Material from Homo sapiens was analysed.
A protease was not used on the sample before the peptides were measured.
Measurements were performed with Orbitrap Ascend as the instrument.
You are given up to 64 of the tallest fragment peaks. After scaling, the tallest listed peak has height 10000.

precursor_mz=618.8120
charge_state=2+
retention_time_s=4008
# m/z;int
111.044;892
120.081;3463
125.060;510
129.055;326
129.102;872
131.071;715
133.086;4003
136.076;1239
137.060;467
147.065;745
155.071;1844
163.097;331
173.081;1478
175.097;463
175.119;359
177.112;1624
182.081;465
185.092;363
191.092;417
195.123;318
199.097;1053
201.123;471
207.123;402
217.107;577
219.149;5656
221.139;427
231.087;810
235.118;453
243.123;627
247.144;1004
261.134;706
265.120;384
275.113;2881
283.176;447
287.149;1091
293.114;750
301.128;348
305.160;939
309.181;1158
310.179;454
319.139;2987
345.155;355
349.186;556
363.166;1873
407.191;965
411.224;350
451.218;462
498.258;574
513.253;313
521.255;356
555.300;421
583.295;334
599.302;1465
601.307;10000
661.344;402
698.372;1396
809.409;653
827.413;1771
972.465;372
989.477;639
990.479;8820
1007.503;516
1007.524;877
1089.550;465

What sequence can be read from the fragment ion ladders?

Precursor m/z 618.8120 at 2+ works out to 1235.609 Da neutral mass.

y ladder as read from the C-terminus, with water plus a proton (19.018) as the base:
y1 182.081: +163.063 = Y
y2 310.179: +128.098 = K
y3 411.224: +101.045 = T
y4 498.258: +87.034 = S
y5 599.302: +101.044 = T
y6 698.372: +99.070 = V
y7 827.413: +129.041 = E
y8 990.479: +163.066 = Y
y9 1089.550: +99.071 = V
Beyond the last y ion, up to the whole peptide (MH+): 147.07 = F

The matched peptide reads FVYEVTSTKY and has a calculated mass of 1235.607 Da.

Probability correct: 99%
Matched peaks: 120.08 [Imm-F], 136.08 [Imm-Y], 182.08 [y1], 219.15 [a2], 247.14 [b2], 310.18 [y2], 411.22 [y3], 498.26 [y4], 599.30 [y5], 698.37 [y6], 809.41 [y7-H2O], 827.41 [y7], 972.47 [y8-H2O], 990.48 [y8], 1089.55 [y9]